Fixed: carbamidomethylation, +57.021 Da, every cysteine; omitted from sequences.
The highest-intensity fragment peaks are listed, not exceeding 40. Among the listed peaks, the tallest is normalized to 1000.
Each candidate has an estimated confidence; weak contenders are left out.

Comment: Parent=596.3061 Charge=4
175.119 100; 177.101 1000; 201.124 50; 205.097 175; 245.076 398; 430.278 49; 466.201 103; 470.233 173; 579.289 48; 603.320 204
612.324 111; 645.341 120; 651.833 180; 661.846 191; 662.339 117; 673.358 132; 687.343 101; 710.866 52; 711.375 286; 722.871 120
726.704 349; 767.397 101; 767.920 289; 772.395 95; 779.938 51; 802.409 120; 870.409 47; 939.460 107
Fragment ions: y1 at 175.119 | a2 at 177.101 | b2 at 205.097 | int(DE) at 245.076 | y4 at 430.278 | int(AHEQ) at 466.201 | y8^2 at 470.233 | y17^3 at 612.324 | y18^3 at 645.341 | y12^2 at 661.846 | y6 at 673.358 | y13^2 at 711.375 | y20^3 at 726.704 | y14^2 at 767.920 | y7 at 802.409 | y8 at 939.460
Likeliest peptide: GFDEVDGKIVLQAAHEQDLAAR
Confidence: 99%
Modifications: none; Precursor mass error: -0.9 ppm; Backbone bonds with an ion: 11 of 21; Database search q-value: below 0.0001

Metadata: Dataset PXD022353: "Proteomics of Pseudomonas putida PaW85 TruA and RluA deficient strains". Sample: Pseudomonas putida KT2440. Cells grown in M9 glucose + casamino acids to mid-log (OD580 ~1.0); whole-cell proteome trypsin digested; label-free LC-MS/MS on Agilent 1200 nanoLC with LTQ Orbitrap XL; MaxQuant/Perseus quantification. Experimental condition: strain: PaW85 (KT2440 isogenic); material: whole cells; genotype: wild type; medium: M9 glucose + casamino acids; time: mid-log phase. The digestion used trypsin. Tandem mass spectra were obtained on LTQ Orbitrap XL.